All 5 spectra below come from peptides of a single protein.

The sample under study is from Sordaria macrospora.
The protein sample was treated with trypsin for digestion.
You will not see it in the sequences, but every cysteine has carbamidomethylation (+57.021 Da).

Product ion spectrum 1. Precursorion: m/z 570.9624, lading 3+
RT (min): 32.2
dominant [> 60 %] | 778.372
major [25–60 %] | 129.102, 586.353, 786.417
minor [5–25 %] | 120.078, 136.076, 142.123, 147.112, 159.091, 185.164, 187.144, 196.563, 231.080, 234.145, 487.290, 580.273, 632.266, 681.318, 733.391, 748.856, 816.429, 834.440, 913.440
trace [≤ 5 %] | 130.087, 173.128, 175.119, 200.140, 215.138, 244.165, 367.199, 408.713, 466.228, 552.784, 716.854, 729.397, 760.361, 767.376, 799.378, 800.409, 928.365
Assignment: KVTSAVM[Oxidation]TVPTNFGDK 99%
Interpreted peaks: y1 = 147.11 | y4 = 466.23 | y5 = 580.27 | y6 = 681.32 | y7 = 778.37 | b5 = 487.29 | b6 = 586.35 | b7 = 733.39 | b7 2+ = 367.20 | b8 = 834.44 | y1-H2O = 129.10 | y1-NH3 = 130.09 | y7-H2O = 760.36 | b8-H2O = 816.43 | b8-H2O 2+ = 408.71 | b14-NH3 2+ = 716.85 | int. PTNFGD = 632.27 | imm F = 120.08

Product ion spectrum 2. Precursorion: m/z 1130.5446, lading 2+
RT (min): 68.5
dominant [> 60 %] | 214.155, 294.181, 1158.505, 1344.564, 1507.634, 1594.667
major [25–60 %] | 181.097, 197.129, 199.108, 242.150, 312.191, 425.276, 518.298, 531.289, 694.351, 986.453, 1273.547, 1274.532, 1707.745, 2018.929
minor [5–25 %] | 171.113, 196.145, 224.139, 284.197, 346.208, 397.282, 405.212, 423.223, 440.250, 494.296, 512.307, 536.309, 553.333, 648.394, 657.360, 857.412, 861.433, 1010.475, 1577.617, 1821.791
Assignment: QIPTILSYADGDEYYGQQAK 99%
Interpreted peaks: y3 = 346.21 | y5 = 531.29 | y6 = 694.35 | y7 = 857.41 | y8 = 986.45 | y10 = 1158.51 | y12 = 1344.56 | y13 = 1507.63 | y14 = 1594.67 | y15 = 1707.75 | y18 = 2018.93 | b2 = 242.15 | b4 = 440.25 | b5 = 553.33 | b2-H2O = 224.14 | b4-NH3 = 423.22 | b5-NH3 = 536.31 | a2 = 214.16 | int. PT-CO = 171.11 | int. PT-H2O = 181.10 | int. PT = 199.11 | int. IPT-H2O = 294.18 | int. IPT = 312.19 | int. IPTI = 425.28 | int. PTILS = 512.31

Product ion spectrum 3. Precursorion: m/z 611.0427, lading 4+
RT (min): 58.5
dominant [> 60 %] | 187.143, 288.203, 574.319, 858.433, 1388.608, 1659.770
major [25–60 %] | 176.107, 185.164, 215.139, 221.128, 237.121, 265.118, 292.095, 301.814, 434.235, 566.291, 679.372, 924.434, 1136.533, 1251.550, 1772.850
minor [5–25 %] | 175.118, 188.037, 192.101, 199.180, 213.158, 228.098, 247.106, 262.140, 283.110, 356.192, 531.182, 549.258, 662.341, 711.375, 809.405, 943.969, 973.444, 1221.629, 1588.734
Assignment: SGM[Oxidation]YTILATVHDYDFHGAALDK 99%
Interpreted peaks: y2 = 262.14 | y6 = 574.32 | y7 = 711.38 | y7 2+ = 356.19 | y10 = 1136.53 | y11 = 1251.55 | y12 = 1388.61 | y14 = 1588.73 | y15 = 1659.77 | y16 = 1772.85 | b3 = 292.10 | b3-CH4SO = 228.10 | int. TI-CO = 187.14 | int. TI = 215.14 | int. YT-CO = 237.12 | int. YT-H2O = 247.11 | int. YT = 265.12 | int. HDYD = 531.18

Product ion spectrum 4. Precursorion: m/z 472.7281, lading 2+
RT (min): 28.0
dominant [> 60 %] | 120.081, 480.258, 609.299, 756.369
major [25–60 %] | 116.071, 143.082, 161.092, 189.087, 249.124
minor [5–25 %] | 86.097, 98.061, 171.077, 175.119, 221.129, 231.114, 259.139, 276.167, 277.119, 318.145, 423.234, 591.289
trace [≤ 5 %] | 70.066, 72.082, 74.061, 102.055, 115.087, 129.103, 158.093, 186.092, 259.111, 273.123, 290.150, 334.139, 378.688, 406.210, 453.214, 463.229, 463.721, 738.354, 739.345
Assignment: STFEGFTR 99%
Interpreted peaks: y1 = 175.12 | y2 = 276.17 | y3 = 423.23 | y4 = 480.26 | y5 = 609.30 | y6 = 756.37 | y6 2+ = 378.69 | b2 = 189.09 | y1-NH3 = 158.09 | y2-NH3 = 259.14 | y3-NH3 = 406.21 | y4-NH3 = 463.23 | y5-H2O = 591.29 | y6-H2O = 738.35 | y6-NH3 = 739.35 | b2-H2O = 171.08 | b3-H2O = 318.15 | a2 = 161.09 | parent-H2O 2+ = 463.72 | int. TF-CO = 221.13 | int. TF-H2O = 231.11 | int. TF = 249.12 | int. FE = 277.12 | int. FEG = 334.14 | imm T = 74.06 | imm E = 102.06 | imm F = 120.08

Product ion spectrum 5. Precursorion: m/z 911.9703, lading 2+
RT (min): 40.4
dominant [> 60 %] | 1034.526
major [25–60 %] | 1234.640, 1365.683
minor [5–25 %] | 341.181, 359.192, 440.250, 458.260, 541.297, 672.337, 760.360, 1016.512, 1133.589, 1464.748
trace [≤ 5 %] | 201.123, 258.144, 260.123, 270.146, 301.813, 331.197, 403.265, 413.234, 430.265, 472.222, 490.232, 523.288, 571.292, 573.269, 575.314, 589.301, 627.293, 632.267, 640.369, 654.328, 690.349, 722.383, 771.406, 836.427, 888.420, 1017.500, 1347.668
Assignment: VTSAVMTVPTNFGDKQK 99%
Interpreted peaks: y3 = 403.27 | y5 = 575.31 | y6 = 722.38 | y7 = 836.43 | y9 = 1034.53 | y10 = 1133.59 | y11 = 1234.64 | y12 = 1365.68 | y13 = 1464.75 | b2 = 201.12 | b4 = 359.19 | b5 = 458.26 | b6 = 589.30 | b7 = 690.35 | y2-NH3 = 258.14 | y9-H2O = 1016.51 | y9-NH3 = 1017.50 | y12-H2O = 1347.67 | b3-H2O = 270.15 | b4-H2O = 341.18 | b5-H2O = 440.25 | b6-H2O = 571.29 | b7-H2O = 672.34 | b8-H2O = 771.41 | a4 = 331.20 | a5 = 430.27 | int. TSA = 260.12 | int. PTNFGD = 632.27

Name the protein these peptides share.
Ribosome-associated complex subunit SSZ1 (SMACR_01370, A0A8S8ZW18).

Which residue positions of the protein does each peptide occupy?
QIPTILSYADGDEYYGQQAK (46-65), KVTSAVMTVPTNFGDK (147-162), VTSAVMTVPTNFGDKQK (148-164), SGMYTILATVHDYDFHGAALDK (224-245), STFEGFTR (318-325).

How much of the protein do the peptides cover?
12% coverage, from 68 of 571 residues.